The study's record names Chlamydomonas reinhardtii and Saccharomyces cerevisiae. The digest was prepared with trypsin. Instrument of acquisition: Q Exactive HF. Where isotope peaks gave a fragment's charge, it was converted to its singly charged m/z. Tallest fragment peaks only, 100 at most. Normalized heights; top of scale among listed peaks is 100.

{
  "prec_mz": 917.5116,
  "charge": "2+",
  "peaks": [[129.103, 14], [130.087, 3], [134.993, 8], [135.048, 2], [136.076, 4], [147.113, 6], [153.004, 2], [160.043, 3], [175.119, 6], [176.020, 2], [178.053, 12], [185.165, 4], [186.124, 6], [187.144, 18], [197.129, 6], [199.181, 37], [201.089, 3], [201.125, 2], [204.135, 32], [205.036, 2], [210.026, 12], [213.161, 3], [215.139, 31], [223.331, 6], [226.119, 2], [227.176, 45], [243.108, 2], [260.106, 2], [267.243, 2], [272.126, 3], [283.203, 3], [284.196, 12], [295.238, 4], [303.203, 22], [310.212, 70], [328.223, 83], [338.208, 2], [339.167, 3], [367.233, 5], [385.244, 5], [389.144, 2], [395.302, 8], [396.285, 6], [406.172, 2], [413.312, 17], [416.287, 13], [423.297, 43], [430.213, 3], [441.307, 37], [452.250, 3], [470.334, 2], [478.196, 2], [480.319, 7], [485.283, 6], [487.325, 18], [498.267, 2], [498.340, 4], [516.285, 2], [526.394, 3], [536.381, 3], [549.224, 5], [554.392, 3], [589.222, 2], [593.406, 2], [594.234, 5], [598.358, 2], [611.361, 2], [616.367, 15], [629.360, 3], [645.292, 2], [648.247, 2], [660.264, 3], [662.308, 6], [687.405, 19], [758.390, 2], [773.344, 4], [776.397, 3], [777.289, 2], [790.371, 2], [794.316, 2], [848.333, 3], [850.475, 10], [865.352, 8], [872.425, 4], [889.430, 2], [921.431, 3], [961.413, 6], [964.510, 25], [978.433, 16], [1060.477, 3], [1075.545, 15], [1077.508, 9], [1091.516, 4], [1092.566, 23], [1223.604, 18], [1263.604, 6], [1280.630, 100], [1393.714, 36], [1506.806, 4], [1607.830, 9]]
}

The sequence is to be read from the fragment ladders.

The precursor appears at m/z 917.5116 with charge 2+; its neutral mass is 1833.009 Da.

y series, reading in from the C-terminus, initial value water plus a proton (19.018):
y1 147.113: +128.095 = K
y2 204.135: +57.022 = G
y3 303.203: +99.068 = V
y4 416.287: +113.084 = L/I
y5 487.325: +71.038 = A
y6 616.367: +129.042 = E
y7 687.405: +71.038 = A
y8 850.475: +163.070 = Y
y9 964.510: +114.035 = N
y10 1092.566: +128.056 = Q
y11 1223.604: +131.038 = M
y12 1280.630: +57.026 = G
y13 1393.714: +113.084 = L/I
y14 1506.806: +113.092 = L/I
What remains between the final y ion and the whole peptide (MH+)? 327.21 = a stretch of undetermined residues

b fragments, read from the N-terminus, starting with one proton (1.007):
b2 227.176: +226.169 = perhaps L/I + L/I
b3 328.223: +101.047 = T
b4 441.307: +113.084 = L/I
b5 554.392: +113.085 = L/I

Together the steps give [226.169]TLLGMQNYAEALVGK, with each open stretch written as its mass. Any L could be I.

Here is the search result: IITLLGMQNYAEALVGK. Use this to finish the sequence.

Gap 226.169 -> II (226.168)
Whole peptide: calculated 1833.007 Da, measured 1833.009.

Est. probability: 99%
Fragment ions: 147.113 [y1], 204.135 [y2], 303.203 [y3], 416.287 [y4], 487.325 [y5], 616.367 [y6], 687.405 [y7], 850.475 [y8], 964.510 [y9], 1092.566 [y10], 1223.604 [y11], 1280.630 [y12], 1393.714 [y13], 1506.806 [y14], 227.176 [b2], 328.223 [b3], 441.307 [b4], 554.392 [b5], 129.103 [y1-H2O], 130.087 [y1-NH3], 186.124 [y2-H2O], 598.358 [y6-H2O], 1075.545 [y10-NH3], 1263.604 [y12-NH3], 310.212 [b3-H2O], 423.297 [b4-H2O], 536.381 [b5-H2O], 593.406 [b6-H2O], 199.181 [a2], 413.312 [a4], 526.394 [a5], 185.165 [internal LV-CO], 187.144 [internal IT-CO], 197.129 [internal IT-H2O], 201.089 [internal AE], 213.161 [internal LV], 215.139 [internal IT], 243.108 [internal QN], 260.106 [internal MQ], 272.126 [internal AEA], 284.196 [internal LLG], 385.244 [internal TLLG], 406.172 [internal QNY], 430.213 [internal LGMQ], 478.196 [internal NYAE], 136.076 [immonium Y]